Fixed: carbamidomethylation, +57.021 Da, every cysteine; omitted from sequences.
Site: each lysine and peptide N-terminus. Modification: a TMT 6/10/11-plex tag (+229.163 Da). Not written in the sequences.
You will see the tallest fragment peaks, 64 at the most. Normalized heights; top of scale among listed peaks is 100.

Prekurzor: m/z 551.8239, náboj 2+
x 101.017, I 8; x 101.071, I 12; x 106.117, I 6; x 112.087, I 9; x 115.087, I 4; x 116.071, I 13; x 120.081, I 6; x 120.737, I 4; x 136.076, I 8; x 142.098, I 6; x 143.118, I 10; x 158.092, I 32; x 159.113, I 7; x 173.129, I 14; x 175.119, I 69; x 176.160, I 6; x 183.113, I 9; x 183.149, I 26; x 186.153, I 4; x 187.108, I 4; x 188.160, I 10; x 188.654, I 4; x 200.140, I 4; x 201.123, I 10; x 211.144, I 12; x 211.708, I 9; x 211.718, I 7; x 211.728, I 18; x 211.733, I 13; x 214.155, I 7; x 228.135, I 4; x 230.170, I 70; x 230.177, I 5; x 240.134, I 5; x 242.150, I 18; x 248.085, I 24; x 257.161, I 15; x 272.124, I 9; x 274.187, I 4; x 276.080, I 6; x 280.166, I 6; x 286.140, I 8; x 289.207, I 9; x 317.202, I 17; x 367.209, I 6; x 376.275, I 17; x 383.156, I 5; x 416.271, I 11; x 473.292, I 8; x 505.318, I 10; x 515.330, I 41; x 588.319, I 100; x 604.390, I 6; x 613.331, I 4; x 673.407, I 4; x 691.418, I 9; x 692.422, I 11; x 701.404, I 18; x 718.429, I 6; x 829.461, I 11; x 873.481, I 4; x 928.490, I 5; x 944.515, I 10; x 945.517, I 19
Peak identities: 175.119 -> y_1 +R, 274.187 -> y_2 +V, 515.330 -> y_4 +LQ, 317.202 -> b_1 +S, 416.271 -> b_2 +V, 473.292 -> b_3 +G, 588.319 -> b_4 +D, 701.404 -> b_5 +L, 829.461 -> b_6 +Q, 158.092 -> y_1-NH3, 257.161 -> y_2-NH3, 613.331 -> y_5-NH3, 289.207 -> a_1, 673.407 -> a_5, 272.124 -> internal-VGD, 286.140 -> internal-GDL, 101.071 -> Imm-Q, 112.087 -> Imm-R-NH3, 230.170 -> cleaved tag
Assignment: SVGDLQVR - near certain
Modifications: only the fixed ones
Calculated mass: 1101.6345 Da
Precursor mass error: -1.1 ppm
Share of listed intensity explained: 53%
Backbone bonds with an ion: 7 of 7
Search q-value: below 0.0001
From protein: GM15303p (Polr1G, Q9V493)
Organism: Drosophila melanogaster

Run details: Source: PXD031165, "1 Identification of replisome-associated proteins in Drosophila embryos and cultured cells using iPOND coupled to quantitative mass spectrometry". The sample is from Drosophila melanogaster. Experimental condition: material: whole embryos; time: 3-5 h after egg laying (post-MZT); extract: iPOND streptavidin pull-down of EdU-labelled nascent chromatin; multiplexed conditions: EdU pulse and thymidine chase replicates. Protease used: trypsin. The spectra were recorded with HCD fragmentation.